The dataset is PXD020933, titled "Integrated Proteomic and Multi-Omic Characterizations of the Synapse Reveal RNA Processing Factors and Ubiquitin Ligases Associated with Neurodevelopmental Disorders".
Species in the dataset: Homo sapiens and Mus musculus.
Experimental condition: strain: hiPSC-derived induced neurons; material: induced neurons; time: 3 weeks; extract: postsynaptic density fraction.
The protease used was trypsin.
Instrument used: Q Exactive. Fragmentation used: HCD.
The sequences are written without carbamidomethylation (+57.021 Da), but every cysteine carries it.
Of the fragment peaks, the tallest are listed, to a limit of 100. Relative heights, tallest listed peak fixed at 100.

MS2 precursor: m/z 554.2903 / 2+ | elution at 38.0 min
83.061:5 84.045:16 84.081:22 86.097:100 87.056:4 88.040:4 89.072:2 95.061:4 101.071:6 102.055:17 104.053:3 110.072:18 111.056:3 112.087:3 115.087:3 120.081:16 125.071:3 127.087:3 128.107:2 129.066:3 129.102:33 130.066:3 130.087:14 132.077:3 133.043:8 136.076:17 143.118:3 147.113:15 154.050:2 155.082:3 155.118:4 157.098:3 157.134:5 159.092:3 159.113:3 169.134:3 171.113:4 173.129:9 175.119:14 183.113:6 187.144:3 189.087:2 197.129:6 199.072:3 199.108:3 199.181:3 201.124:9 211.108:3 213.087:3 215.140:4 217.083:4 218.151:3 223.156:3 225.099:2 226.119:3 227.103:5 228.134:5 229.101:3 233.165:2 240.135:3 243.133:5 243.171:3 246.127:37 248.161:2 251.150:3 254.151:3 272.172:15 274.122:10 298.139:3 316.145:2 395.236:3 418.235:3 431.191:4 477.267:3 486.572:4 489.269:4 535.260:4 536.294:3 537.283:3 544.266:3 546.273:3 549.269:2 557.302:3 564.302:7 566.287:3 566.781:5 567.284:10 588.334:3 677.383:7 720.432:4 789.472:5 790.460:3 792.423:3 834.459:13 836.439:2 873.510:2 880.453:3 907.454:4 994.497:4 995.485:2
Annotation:
| m/z | ion |
|---|---|
| 147.113 | y1 |
| 218.151 | y2 |
| 418.235 | y4 |
| 489.269 | y5 |
| 588.334 | y6 |
| 792.423 | y8 |
| 907.454 | y9 |
| 994.497 | y10 |
| 201.124 | b2 |
| 316.145 | b3 |
| 129.102 | y1-H2O |
| 130.087 | y1-NH3 |
| 183.113 | b2-H2O |
| 298.139 | b3-H2O |
| 173.129 | a2 |
| 84.045 | Imm-E-H2O |
| 84.081 | Imm-K-NH3 |
| 86.097 | Imm-L/I |
| 88.040 | Imm-D |
| 102.055 | Imm-E |
| 120.081 | Imm-F |
Call: LSDGFVAAEAK
Estimated probability: 0.99
Mods: none
Chemical formula: C49H78N12O17
Error: +4.7 ppm
Explained intensity: 43%
Bonds covered: 8 of 10
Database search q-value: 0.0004